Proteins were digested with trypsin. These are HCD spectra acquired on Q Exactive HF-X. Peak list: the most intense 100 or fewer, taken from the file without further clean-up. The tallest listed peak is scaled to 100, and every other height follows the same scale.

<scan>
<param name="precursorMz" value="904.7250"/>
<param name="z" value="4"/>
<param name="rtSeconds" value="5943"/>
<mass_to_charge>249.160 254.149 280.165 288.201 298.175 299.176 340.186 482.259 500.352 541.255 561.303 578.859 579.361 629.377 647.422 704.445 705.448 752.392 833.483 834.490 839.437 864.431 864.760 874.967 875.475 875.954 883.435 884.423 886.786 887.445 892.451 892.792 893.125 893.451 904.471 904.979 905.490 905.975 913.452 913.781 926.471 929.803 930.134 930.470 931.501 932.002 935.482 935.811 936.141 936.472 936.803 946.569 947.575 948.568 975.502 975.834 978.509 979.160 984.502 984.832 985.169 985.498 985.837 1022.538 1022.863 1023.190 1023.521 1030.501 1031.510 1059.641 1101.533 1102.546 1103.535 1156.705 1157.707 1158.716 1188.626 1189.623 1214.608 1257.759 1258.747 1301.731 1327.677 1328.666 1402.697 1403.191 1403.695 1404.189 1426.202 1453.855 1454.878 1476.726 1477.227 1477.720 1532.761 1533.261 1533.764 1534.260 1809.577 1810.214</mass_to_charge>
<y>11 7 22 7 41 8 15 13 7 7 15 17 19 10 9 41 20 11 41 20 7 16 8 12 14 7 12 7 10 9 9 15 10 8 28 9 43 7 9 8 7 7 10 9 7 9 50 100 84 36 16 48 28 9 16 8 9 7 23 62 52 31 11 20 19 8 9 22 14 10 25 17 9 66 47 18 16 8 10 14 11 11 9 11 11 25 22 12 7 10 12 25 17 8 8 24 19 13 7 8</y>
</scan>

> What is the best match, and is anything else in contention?
YLQGVPEGVRDLPPGVALPLESNLAFMNGVSFTK
Chance of being right: 99%

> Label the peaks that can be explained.
249.160 a2, 482.259 y4, 561.303 b5, 752.392 y7, 839.437 b16 2+, 874.967 b17 2+, 875.475 b17 2+ isotope, 883.435 y8, 931.501 b18 2+, 932.002 b18 2+ isotope, 1030.501 y9, 1031.510 y9 isotope, 1101.533 y10, 1214.608 b11, 1327.677 b12, 1328.666 y12